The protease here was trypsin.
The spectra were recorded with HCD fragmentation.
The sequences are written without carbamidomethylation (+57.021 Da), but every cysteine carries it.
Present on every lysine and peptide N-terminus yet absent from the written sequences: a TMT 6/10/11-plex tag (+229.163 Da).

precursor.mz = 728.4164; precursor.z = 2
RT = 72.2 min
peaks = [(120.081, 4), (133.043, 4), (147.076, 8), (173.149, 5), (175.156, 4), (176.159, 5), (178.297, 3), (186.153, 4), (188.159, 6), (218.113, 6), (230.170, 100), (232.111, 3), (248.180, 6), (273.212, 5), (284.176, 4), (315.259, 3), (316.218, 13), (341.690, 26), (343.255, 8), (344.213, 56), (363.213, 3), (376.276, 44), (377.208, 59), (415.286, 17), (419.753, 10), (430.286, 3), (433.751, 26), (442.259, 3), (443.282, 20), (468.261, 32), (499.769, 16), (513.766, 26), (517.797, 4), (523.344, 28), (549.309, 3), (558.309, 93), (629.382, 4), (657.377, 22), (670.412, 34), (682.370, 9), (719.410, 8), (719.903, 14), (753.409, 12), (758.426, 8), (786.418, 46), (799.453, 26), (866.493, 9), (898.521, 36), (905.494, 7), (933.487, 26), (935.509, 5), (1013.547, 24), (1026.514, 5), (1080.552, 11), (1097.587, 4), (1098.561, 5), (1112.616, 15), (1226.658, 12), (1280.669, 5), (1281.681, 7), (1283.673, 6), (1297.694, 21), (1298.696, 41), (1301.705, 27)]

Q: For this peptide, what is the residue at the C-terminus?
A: Lysine, written K.

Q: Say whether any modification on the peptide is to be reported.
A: No.

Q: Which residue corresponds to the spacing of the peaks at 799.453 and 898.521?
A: The separation is 99.068, consistent with valine (V) at residue mass 99.068.

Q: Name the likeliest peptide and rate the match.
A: NVDVEFFK, confident, 99%

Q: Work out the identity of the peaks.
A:
| m/z | ion |
|---|---|
| 120.081 | immonium F |
| 230.170 | cleaved tag |
| 316.218 | a1 |
| 344.213 | b1 |
| 376.276 | y1 |
| 415.286 | a2 |
| 443.282 | b2 |
| 523.344 | y2 |
| 558.309 | b3 |
| 629.382 | a4 |
| 657.377 | b4 |
| 670.412 | y3 |
| 719.410 | p-H2O++ |
| 719.903 | p-NH3++ |
| 758.426 | a5 |
| 786.418 | b5 |
| 799.453 | y4 |
| 898.521 | y5 |
| 905.494 | a6 |
| 933.487 | b6 |
| 1013.547 | y6 |
| 1080.552 | b7 |
| 1112.616 | y7 |

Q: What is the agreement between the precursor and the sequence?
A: Calculation gives m/z 728.4160, hence an error of +0.5 ppm.

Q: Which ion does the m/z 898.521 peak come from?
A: Peak m/z 898.521 -> y5: the last 5 residues (VEFFK), charge 1+.

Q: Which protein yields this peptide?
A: Microtubule-associated protein 1B (MAP1B, P46821, Homo sapiens), residues 2371 to 2378; the same sequence is also encoded elsewhere (other genes: 1).